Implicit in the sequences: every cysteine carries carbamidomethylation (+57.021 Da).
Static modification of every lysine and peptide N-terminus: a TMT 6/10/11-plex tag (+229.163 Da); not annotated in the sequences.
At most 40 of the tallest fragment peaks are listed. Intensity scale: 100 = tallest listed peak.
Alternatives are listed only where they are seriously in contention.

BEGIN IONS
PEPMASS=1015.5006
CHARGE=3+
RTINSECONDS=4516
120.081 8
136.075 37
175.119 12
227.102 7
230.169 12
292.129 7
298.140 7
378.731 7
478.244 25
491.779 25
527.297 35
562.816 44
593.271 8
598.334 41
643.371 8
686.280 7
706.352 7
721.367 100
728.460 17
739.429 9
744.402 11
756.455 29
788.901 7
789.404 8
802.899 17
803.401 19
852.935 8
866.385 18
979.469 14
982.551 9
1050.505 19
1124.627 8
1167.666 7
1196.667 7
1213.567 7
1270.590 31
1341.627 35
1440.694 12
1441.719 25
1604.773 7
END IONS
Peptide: RGEAIPEAAAMDYVAGYALCLDMTAR, 0.99
PTMs: only the fixed ones | Formula: C128[13C]4H211N34[15N]O41S3 | Protein's organism: Mus musculus
Peak labels:
175.119  y1
478.244  y4
593.271  y5
706.352  y6
866.385  y7
979.469  y8
1050.505  y9
1213.567  y10
1270.590  y11
1341.627  y12
1440.694  y13
643.371  b4
756.455  b5
378.731  b5^2+
982.551  b7
491.779  b7^2+
527.297  b8^2+
1124.627  b9
562.816  b9^2+
598.334  b10^2+
1441.719  b12
721.367  b12^2+
802.899  b13^2+
739.429  b5-NH3
728.460  a5
227.102  internal PE
292.129  internal AGY
298.140  internal PEA
136.075  Imm-Y
230.169  intact tag
803.401  b13^2+ isotope

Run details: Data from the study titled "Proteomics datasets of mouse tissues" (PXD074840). The sample is from Mus musculus. Recorded for this sample: strain: C57BL/6N; sex: male and female mixed in TMT set. Peptides were generated by digestion with trypsin. Run on Orbitrap Exploris 240, fragmented with HCD.